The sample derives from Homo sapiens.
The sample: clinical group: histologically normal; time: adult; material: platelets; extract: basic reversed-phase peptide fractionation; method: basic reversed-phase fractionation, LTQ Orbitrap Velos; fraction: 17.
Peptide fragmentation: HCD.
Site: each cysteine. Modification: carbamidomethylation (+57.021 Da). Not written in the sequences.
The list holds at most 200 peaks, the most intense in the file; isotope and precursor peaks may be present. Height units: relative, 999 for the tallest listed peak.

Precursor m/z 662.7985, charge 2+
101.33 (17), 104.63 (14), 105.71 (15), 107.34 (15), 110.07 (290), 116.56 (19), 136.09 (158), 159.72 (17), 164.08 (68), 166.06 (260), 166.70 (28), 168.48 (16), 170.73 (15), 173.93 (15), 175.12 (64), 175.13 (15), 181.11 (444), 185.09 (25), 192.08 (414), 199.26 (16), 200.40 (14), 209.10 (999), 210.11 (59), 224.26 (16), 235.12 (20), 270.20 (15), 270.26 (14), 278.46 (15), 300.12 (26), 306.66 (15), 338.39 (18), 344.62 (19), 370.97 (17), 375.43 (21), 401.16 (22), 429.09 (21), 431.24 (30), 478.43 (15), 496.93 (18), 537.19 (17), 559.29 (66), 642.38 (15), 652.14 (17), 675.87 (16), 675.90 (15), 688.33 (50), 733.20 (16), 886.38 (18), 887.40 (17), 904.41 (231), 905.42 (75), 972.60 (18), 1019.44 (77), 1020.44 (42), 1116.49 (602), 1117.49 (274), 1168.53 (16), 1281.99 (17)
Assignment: AHPDSEEQQQR (confidence 99%)
Precursor error: +1.6 ppm
Share of listed intensity explained: 68%
Taxon: Homo sapiens
Measured neutral mass: 1323.582 Da
Order taken from the database: A1-H2, S5-E6
Fragment assignments: 209.10 b2, 1116.49 y9, 181.11 a2, 110.07 imm(H), 1117.49 y9 13C, 904.41 y7, 1019.44 y8, 905.42 y7 13C, 559.29 y4, 175.12 y1, 210.11 b2 13C, 688.33 y5, 1020.44 y8 13C, 431.24 y3, 300.12 internal PDS, 235.12 internal HP